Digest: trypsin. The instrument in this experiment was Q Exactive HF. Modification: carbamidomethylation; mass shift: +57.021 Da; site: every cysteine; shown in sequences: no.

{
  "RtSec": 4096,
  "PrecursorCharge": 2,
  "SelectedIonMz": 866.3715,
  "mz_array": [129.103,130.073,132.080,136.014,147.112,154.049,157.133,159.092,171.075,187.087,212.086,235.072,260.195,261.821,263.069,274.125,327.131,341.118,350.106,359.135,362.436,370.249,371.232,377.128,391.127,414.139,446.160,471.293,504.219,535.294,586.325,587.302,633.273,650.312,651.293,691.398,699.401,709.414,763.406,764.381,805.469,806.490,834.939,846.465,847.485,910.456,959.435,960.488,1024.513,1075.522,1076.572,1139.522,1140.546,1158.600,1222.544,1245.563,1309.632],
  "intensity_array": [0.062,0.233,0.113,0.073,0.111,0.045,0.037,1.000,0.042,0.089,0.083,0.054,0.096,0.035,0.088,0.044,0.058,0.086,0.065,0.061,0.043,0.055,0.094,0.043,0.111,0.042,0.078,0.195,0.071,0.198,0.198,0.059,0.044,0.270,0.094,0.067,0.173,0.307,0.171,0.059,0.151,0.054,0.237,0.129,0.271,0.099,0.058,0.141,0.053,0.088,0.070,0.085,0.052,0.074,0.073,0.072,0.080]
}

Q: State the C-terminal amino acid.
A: Lysine (K).

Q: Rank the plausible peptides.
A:
* GDWSM(+15.99)DNFIDM(+15.99)QIK (confidence 0.99)

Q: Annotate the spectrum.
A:
147.11 y1 +K
260.20 y2 +I
535.29 y4 +M(+15.99)Q
650.31 y5 +D
763.41 y6 +I
910.46 y7 +F
1024.51 y8 +N
1139.52 y9 +D
359.14 b3 +GDW
446.16 b4 +S
129.10 y1-H2O
371.23 y3-NH3
699.40 y6-CH4SO
846.47 y7-CH4SO
341.12 b3-H2O
391.13 DM(+15.99)Q internal
159.09 W immonium

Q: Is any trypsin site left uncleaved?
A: Missed sites: 0.